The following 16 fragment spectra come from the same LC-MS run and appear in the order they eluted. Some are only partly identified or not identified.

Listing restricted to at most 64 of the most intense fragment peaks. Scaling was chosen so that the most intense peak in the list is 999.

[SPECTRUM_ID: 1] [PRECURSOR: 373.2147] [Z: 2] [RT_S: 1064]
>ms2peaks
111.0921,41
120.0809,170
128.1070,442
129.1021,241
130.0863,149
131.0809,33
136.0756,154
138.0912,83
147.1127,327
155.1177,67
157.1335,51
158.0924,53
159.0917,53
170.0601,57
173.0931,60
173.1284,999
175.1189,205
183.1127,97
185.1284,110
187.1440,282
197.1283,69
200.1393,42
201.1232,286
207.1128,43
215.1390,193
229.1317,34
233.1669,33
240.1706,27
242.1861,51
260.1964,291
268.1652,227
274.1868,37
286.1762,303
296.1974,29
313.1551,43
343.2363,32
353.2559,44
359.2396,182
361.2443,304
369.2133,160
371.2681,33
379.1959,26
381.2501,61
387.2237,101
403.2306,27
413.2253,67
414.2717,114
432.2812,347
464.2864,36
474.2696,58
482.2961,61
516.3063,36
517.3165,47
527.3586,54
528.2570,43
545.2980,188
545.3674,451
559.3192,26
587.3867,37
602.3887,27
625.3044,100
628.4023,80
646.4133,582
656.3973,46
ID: SLADIAR
Assignment confidence: speculative, 15%
Not ruled out: (ac)-KTAAAGGK [speculative, 15%]
Identified fragments, assuming the first:
175.12 → y1
359.24 → y3
474.27 → y4
545.30 → y5
201.12 → b2
158.09 → y1-NH3
229.13 → y2-NH3
183.11 → b2-H2O
173.13 → a2

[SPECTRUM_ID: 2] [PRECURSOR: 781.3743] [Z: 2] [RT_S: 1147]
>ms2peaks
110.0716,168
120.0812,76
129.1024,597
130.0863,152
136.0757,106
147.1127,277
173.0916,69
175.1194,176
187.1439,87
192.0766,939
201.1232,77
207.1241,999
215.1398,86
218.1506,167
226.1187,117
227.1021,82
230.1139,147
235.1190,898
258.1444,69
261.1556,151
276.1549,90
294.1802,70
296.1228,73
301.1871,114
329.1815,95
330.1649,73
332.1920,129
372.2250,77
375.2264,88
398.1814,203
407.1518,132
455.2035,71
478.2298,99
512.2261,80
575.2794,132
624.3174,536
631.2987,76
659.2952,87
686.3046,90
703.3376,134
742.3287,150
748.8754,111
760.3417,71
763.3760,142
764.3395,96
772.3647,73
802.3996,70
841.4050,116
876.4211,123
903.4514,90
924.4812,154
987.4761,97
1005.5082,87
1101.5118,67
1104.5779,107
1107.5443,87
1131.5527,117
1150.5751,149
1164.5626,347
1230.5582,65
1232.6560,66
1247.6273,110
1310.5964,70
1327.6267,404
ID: (+26)-AHYGGFTVQNEANK
Assignment confidence: good, 85%
Bonds covered: 12 of 13 | Protein: Fibrinogen beta chain (FGB, P02675) | Species: Homo sapiens
Identified fragments:
147.11 → y1
261.16 → y2
332.19 → y3
575.28 → y5
703.34 → y6
802.40 → y7
903.45 → y8
1107.54 → y10
1164.56 → y11
1327.63 → y12
235.12 → b2
398.18 → b3
455.20 → b4
512.23 → b5
659.30 → b6
760.34 → b7
987.48 → b9
1101.51 → b10
1230.56 → b11
129.10 → y1-H2O
130.09 → y1-NH3
686.30 → y6-NH3
1310.60 → y12-NH3
742.33 → b7-H2O
841.41 → b8-H2O
207.12 → a2
631.30 → a6
772.36 → prec-H2O++
201.12 → int TV
329.18 → int TVQ
110.07 → Imm-H
120.08 → Imm-F
136.08 → Imm-Y

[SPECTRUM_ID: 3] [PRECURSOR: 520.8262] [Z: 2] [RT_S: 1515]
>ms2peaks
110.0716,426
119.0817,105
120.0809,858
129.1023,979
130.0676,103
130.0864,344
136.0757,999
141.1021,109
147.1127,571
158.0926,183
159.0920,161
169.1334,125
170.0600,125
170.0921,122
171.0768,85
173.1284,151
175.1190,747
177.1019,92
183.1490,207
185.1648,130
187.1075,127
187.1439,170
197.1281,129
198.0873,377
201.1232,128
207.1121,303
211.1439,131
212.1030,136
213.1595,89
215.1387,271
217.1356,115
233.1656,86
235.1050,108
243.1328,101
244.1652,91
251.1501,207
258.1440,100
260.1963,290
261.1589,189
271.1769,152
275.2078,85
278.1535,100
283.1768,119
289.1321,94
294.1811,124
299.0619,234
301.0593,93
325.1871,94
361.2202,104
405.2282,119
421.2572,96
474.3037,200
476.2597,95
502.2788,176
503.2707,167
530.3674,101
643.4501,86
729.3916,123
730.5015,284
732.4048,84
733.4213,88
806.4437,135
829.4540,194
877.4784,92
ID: (+26)-NGLSLAALKK
Assignment confidence: speculative, 30%
Identified fragments:
147.11 → y1
275.21 → y2
530.37 → y5
643.45 → y6
198.09 → b2
129.10 → y1-H2O
130.09 → y1-NH3
170.09 → a2
283.18 → a3

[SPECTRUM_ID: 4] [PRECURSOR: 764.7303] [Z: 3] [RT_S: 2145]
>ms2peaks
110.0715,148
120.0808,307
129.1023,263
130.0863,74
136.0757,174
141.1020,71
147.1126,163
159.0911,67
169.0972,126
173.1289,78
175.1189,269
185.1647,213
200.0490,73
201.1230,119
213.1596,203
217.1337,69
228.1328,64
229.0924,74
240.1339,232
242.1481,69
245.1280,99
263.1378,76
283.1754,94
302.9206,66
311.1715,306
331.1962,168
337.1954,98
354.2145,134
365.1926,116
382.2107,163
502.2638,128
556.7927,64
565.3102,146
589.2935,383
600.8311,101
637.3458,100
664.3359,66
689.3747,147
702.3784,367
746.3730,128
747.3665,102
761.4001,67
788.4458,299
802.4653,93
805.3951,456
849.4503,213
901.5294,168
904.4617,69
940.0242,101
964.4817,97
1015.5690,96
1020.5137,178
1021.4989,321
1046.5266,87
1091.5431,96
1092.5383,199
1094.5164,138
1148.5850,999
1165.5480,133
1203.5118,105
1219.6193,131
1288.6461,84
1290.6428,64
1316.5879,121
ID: VAGHPNIVINNAAGN(deam)FISPTER
Assignment confidence: firm, 98%
Chemical formula: C100H158N30O32 | Bonds covered: 15 of 21 | Protein: 2,4-dienoyl-CoA reductase [(3E)-enoyl-CoA-producing], mitochondrial (DECR1, Q16698) | Species: Homo sapiens
Identified fragments:
175.12 → y1
502.26 → y4
589.29 → y5
702.38 → y6
849.45 → y7
964.48 → y8
1021.50 → y9
1092.54 → y10
228.13 → b3
365.19 → b4
689.37 → b7
788.45 → b8
901.53 → b9
1015.57 → b10
565.31 → b11++
600.83 → b12++
556.79 → b11-NH3++
110.07 → Imm-H
120.08 → Imm-F

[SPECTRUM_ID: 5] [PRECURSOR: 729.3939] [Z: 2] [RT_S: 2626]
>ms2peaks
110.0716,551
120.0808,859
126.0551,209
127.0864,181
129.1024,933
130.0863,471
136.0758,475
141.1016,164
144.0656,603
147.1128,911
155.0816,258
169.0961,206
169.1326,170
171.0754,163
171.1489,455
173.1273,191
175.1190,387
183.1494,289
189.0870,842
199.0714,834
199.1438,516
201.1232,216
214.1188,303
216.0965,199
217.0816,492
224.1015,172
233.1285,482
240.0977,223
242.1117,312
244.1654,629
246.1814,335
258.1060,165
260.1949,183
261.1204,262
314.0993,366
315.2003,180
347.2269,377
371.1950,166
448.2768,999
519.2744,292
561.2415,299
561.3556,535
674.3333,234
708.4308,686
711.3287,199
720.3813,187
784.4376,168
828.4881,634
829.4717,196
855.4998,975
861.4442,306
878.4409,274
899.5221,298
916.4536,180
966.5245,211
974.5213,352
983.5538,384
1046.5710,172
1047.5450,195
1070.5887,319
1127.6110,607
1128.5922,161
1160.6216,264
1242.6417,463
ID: (+26)-AYYHLLEQVAPK
Assignment confidence: tentative, 60%
Identified fragments:
147.11 → y1
244.17 → y2
315.20 → y3
261.12 → b2
561.24 → b4
674.33 → b5
916.45 → b7
129.10 → y1-H2O
130.09 → y1-NH3
233.13 → a2
720.38 → prec-H2O++
110.07 → Imm-H
136.08 → Imm-Y

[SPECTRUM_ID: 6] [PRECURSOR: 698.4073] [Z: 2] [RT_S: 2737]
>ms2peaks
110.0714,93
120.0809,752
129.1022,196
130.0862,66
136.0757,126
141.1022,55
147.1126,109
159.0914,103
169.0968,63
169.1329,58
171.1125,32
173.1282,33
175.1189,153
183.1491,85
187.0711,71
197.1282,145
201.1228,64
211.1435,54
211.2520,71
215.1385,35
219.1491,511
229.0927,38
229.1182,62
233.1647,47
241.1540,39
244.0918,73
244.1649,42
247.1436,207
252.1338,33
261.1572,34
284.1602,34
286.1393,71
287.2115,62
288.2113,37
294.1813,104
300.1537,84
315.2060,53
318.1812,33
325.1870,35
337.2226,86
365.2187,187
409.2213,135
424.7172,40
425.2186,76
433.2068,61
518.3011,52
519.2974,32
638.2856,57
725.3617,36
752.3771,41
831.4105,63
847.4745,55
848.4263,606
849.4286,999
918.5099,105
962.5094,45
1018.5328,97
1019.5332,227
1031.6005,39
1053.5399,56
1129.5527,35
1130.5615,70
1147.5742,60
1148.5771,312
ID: (+26)-LGPALATGNVVVMK
Assignment confidence: tentative, 40%
Identified fragments:
147.11 → y1
847.47 → y8
918.51 → y9
1031.60 → y10
197.13 → b2
294.18 → b3
365.22 → b4
129.10 → y1-H2O
130.09 → y1-NH3
169.13 → a2
337.22 → a4

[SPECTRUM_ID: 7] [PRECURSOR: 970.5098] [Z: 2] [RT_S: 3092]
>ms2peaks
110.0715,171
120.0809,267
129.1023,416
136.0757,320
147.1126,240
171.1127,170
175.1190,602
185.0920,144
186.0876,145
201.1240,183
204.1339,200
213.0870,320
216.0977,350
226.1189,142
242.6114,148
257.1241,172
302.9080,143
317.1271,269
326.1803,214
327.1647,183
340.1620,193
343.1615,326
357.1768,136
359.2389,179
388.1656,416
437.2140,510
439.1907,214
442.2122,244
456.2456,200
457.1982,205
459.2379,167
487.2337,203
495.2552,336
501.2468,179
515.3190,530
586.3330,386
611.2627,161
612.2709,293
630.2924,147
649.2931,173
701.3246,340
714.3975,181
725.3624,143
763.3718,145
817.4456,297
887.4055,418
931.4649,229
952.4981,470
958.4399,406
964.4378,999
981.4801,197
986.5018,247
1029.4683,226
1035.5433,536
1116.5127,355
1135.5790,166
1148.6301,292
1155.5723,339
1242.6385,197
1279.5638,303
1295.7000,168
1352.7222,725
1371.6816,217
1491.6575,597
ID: SQGTTIGFIAFSTNPSLAK
Assignment confidence: good, 90%
Chemical formula: C87H138N22O28 | Bonds covered: 8 of 18 | Protein: Gastric triacylglycerol lipase (LIPF, P07098) | Species: Homo sapiens
Identified fragments:
147.11 → y1
515.32 → y5
817.45 → y8
1035.54 → y10
1148.63 → y11
1295.70 → y12
1352.72 → y13
216.10 → b2
129.10 → y1-H2O
201.12 → y2-NH3
120.08 → Imm-F

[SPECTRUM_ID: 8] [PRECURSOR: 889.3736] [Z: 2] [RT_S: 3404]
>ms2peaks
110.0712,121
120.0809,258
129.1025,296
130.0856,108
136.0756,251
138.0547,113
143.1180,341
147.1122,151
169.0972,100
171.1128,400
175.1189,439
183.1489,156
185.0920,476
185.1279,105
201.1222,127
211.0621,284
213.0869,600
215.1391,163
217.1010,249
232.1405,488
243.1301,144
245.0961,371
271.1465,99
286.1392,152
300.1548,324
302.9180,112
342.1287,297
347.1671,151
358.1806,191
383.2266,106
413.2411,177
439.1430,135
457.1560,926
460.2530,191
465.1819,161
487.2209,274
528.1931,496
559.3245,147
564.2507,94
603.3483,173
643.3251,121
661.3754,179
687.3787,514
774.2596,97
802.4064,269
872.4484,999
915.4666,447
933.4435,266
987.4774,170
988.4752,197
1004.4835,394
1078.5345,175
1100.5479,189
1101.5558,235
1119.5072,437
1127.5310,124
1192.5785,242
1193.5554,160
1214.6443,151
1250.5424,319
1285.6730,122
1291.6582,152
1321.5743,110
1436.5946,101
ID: (+26)-DAEDAMDAMDGAVLDGR
Assignment confidence: good, 85%
Bonds covered: 14 of 16 | Protein: Serine/arginine-rich splicing factor 2 (SRSF2, Q01130) | Species: Homo sapiens
Identified fragments:
175.12 → y1
232.14 → y2
347.17 → y3
460.25 → y4
559.32 → y5
687.38 → y7
802.41 → y8
933.44 → y9
1004.48 → y10
1119.51 → y11
1250.54 → y12
1321.57 → y13
213.09 → b2
342.13 → b3
457.16 → b4
528.19 → b5
774.26 → b7
439.14 → b4-H2O
185.09 → a2
143.12 → int AV-CO
171.11 → int AV
286.14 → int LDG

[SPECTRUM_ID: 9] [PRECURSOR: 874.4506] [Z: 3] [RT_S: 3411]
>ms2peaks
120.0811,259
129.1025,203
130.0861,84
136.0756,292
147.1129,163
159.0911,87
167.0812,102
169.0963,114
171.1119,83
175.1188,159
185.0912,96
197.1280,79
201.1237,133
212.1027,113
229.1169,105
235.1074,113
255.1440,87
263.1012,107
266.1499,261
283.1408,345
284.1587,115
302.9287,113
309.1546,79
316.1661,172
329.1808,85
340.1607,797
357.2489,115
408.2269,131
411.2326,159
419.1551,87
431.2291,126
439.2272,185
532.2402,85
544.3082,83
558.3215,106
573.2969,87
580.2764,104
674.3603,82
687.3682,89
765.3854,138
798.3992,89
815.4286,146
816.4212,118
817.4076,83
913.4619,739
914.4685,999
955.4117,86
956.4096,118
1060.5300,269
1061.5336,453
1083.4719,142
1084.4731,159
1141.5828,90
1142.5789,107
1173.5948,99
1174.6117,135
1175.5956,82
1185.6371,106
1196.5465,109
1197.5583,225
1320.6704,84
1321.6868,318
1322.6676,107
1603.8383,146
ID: (+26)-AGGAGVPAFYTPTGYGTLVQEGGSPIK
Assignment confidence: tentative, 40%
Identified fragments:
147.11 → y1
357.25 → y3
558.32 → y6
687.37 → y7
815.43 → y8
1185.64 → y12
1603.84 → y16
1141.58 → y22++
212.10 → b3
283.14 → b4
340.16 → b5
439.23 → b6
129.10 → y1-H2O
130.09 → y1-NH3
798.40 → y8-NH3
255.14 → a4
411.23 → a6
316.17 → int PAF
580.28 → int PAFYT
120.08 → Imm-F
136.08 → Imm-Y

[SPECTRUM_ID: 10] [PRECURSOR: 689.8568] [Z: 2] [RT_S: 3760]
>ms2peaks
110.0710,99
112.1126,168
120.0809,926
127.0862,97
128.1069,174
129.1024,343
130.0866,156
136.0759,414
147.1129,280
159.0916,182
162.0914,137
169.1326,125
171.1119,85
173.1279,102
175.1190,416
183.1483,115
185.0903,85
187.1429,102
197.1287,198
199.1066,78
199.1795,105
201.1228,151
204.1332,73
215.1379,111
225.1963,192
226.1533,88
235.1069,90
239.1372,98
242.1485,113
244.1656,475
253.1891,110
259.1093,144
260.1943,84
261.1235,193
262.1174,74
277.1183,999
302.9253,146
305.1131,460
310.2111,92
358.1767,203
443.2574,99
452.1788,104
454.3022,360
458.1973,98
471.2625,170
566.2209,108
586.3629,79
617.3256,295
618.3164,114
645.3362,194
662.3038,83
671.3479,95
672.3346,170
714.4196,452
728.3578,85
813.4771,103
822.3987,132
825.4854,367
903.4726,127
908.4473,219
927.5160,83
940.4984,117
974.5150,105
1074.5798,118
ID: (+26)-DYFNVPYPLPK
Assignment confidence: good, 85%
Bonds covered: 7 of 10
Identified fragments:
147.11 → y1
244.17 → y2
454.30 → y4
714.42 → y6
813.48 → y7
927.52 → y8
1074.58 → y9
305.11 → b2
452.18 → b3
566.22 → b4
129.10 → y1-H2O
130.09 → y1-NH3
226.15 → y2-H2O
277.12 → a2
169.13 → int VP-CO
197.13 → int VP
261.12 → int PY
262.12 → int FN
358.18 → int PYP
120.08 → Imm-F
136.08 → Imm-Y

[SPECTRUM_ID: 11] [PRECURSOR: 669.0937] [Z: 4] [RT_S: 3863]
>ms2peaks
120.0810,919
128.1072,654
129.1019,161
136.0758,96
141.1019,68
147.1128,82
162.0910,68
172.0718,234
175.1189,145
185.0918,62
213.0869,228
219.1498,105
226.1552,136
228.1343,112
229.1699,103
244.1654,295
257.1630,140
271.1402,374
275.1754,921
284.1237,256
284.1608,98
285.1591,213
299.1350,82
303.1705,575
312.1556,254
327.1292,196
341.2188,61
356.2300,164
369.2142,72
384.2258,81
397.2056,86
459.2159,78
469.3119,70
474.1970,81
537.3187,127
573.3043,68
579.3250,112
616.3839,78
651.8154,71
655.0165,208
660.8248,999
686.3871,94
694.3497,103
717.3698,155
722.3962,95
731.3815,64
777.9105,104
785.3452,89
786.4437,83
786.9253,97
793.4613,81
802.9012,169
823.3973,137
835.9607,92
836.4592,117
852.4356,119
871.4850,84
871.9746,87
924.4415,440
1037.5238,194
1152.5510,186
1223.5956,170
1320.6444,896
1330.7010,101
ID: (+26)-EGVFPDNFAVQINELDKDFPKPK
Assignment confidence: good, 85%
Bonds covered: 11 of 22 | Protein: CD2-associated protein (CD2AP, Q9Y5K6) | Species: Homo sapiens
Identified fragments:
147.11 → y1
244.17 → y2
469.31 → y4
616.38 → y5
1330.70 → y11
722.40 → y12++
835.96 → y14++
871.49 → y15++
213.09 → b2
312.16 → b3
785.35 → b7
129.10 → y1-H2O
226.16 → y2-H2O
777.91 → y13-NH3++
185.09 → a2
284.16 → a3
327.13 → int PDN
341.22 → int VQI
474.20 → int FPDN
120.08 → Imm-F
836.46 → y14++ iso1

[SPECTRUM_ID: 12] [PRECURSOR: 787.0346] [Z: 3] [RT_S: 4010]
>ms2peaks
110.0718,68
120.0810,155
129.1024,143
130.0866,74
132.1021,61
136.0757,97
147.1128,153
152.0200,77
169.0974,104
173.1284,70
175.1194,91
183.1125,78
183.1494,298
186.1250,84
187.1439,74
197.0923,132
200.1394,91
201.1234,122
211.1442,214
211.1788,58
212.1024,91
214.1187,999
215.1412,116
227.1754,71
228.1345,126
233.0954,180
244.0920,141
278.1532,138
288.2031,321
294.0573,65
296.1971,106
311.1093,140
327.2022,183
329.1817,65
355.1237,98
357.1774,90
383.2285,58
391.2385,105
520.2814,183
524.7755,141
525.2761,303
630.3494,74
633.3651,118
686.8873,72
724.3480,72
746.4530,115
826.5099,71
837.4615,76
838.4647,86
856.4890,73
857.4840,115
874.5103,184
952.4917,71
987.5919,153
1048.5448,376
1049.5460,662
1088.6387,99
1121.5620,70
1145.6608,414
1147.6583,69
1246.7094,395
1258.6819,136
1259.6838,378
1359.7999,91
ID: none found

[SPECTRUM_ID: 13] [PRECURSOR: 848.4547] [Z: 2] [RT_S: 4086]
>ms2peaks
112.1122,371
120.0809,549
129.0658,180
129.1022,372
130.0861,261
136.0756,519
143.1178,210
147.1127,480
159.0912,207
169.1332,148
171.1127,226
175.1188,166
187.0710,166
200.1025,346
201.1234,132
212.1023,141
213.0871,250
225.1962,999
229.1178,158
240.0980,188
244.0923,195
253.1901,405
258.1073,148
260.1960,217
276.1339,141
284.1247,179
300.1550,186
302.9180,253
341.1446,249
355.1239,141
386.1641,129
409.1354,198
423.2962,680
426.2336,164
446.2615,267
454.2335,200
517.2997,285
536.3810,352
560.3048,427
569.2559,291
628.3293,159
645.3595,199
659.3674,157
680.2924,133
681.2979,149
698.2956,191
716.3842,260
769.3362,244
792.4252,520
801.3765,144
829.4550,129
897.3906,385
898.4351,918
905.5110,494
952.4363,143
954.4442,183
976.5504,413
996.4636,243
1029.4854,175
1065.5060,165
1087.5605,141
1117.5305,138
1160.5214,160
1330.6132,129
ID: (+26)-LILGLMMPPAHYDAK
Assignment confidence: good, 85%
Bonds covered: 8 of 14 | Protein: Annexin A6 (ANXA6, P08133) | Species: Homo sapiens
Identified fragments:
147.11 → y1
801.38 → y7
898.44 → y8
1029.49 → y9
1160.52 → y10
1330.61 → y12
253.19 → b2
423.30 → b4
536.38 → b5
129.10 → y1-H2O
130.09 → y1-NH3
201.12 → y2-NH3
112.11 → a1
225.20 → a2
681.30 → int PPAHYD
136.08 → Imm-Y

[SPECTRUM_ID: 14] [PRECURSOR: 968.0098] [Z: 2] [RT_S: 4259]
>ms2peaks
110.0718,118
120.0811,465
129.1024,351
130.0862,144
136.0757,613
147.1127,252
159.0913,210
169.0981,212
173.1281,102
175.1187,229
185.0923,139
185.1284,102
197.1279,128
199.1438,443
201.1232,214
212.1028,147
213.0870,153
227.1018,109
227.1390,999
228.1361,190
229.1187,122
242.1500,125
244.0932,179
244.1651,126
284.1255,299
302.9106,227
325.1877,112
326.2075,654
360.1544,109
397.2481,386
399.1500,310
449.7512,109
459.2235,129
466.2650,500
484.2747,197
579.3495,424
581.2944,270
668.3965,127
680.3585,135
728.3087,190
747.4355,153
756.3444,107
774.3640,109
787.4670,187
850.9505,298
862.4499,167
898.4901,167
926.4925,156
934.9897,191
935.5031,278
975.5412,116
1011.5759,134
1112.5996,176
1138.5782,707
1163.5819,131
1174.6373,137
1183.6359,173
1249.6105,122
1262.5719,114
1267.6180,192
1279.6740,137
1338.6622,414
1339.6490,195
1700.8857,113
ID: (+26)-SLVASLAEPDFVVTDFAK
Assignment confidence: good, 90%
Bonds covered: 11 of 17 | Protein: Ubiquitin-like modifier-activating enzyme 1 (UBA1, P22314) | Species: Homo sapiens
Identified fragments:
147.11 → y1
581.29 → y5
680.36 → y6
926.49 → y8
1138.58 → y10
1267.62 → y11
1338.66 → y12
227.14 → b2
326.21 → b3
397.25 → b4
484.27 → b5
668.40 → b7
129.10 → y1-H2O
130.09 → y1-NH3
201.12 → y2-NH3
1249.61 → y11-H2O
466.27 → b5-H2O
579.35 → b6-H2O
199.14 → a2
185.09 → int PD-CO
185.13 → int LA
213.09 → int PD
227.10 → int EP
360.15 → int PDF
459.22 → int PDFV
120.08 → Imm-F

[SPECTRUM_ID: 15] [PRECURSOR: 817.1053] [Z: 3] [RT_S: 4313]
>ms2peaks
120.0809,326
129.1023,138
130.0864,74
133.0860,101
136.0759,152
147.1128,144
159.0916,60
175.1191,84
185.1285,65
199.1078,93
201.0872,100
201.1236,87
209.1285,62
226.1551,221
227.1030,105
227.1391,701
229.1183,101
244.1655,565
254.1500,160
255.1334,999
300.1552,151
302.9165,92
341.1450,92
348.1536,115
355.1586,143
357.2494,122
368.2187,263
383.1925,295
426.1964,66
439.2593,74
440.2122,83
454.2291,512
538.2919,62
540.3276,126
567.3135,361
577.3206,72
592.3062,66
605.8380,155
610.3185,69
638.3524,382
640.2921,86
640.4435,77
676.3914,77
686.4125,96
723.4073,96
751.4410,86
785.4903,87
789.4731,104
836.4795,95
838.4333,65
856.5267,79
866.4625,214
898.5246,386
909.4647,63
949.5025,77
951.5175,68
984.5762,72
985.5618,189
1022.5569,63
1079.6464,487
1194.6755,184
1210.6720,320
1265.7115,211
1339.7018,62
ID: (+26)-NLEALALDLMEPEQAVDLTLPK
Assignment confidence: good, 90%
Bonds covered: 14 of 21 | Protein: X-ray repair cross-complementing protein 6 (XRCC6, P12956) | Species: Homo sapiens
Identified fragments:
147.11 → y1
244.17 → y2
357.25 → y3
686.41 → y6
984.58 → y9
1210.67 → y11
605.84 → y11++
1339.70 → y12
254.15 → b2
383.19 → b3
454.23 → b4
567.31 → b5
638.35 → b6
751.44 → b7
866.46 → b8
129.10 → y1-H2O
130.09 → y1-NH3
227.14 → y2-NH3
226.16 → a2
185.13 → int AL
199.11 → int EP-CO
201.09 → int EA
201.12 → int LD-CO
227.10 → int EP
229.12 → int LD
300.16 → int ALD
355.16 → int PEQ
426.20 → int PEQA
640.29 → int PEQAVD

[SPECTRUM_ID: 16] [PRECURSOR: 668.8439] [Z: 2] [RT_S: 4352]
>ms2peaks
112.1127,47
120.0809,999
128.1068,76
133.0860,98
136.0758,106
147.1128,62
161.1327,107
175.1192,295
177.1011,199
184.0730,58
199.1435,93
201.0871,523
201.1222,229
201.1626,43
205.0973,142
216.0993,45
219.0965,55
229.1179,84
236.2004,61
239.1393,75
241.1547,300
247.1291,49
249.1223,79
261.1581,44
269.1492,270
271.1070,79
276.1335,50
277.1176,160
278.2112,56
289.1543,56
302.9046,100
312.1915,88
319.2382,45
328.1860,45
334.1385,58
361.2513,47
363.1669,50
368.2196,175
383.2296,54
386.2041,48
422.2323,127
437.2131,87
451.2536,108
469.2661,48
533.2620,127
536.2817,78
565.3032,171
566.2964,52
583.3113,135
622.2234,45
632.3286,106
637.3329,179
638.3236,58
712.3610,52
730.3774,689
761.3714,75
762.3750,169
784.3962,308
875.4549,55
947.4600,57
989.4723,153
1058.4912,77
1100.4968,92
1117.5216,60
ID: (+26)-EIVTNFLAGFEA
Assignment confidence: good, 90%
Bonds covered: 6 of 11 | Protein: ATP synthase F(1) complex subunit alpha, mitochondrial (ATP5F1A, P25705) | Species: Homo sapiens
Identified fragments:
219.10 → y2
269.15 → b2
368.22 → b3
469.27 → b4
583.31 → b5
730.38 → b6
201.09 → y2-H2O
451.25 → b4-H2O
565.30 → b5-H2O
712.36 → b6-H2O
241.15 → a2
177.10 → int GF-CO
201.12 → int VT
205.10 → int GF
216.10 → int TN
249.12 → int FE-CO
261.16 → int FL
276.13 → int AGF
277.12 → int FE
334.14 → int GFE
363.17 → int TNF
120.08 → Imm-F

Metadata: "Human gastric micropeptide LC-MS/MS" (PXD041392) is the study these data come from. Sample organism: Homo sapiens. Experimental condition: extract: 3-10 kDa ultrafiltration fraction. For digestion, trypsin was used. Mass spectrometer Orbitrap Fusion Lumos, fragmentation HCD.